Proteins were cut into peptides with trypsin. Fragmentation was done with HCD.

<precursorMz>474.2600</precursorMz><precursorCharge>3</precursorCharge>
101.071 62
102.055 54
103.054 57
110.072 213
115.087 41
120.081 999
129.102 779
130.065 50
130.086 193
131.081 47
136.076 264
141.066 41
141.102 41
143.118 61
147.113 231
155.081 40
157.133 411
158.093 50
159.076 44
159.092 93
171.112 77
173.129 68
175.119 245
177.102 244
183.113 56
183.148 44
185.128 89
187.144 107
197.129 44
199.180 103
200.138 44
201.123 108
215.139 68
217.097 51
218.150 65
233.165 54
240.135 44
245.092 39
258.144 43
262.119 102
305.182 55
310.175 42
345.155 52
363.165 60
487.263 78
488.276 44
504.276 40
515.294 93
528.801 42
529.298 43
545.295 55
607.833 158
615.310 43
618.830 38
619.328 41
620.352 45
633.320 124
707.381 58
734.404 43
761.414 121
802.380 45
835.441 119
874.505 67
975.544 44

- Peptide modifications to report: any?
  Modifications to report: none.

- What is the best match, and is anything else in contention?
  {"ALFNTLKEQASAK": 0.90}

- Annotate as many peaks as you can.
  101.071 (imm. Q) | 102.055 (imm. E) | 120.081 (imm. F) | 129.102 (y1-18) | 130.086 (y1-17) | 147.113 (y1) | 157.133 (a2) | 185.128 (b2) | 200.138 (y2-18) | 201.123 (y2-17) | 218.150 (y2) | 305.182 (y3) | 345.155 (int(FNT-18)) | 363.165 (int(FNT)) | 488.276 (y9(2+)) | 504.276 (y5) | 545.295 (y10(2+)) | 615.310 (y6-18) | 618.830 (y11(2+)) | 619.328 (y11(2+) 13C) | 633.320 (y6) | 761.414 (y7) | 874.505 (y8) | 975.544 (y9)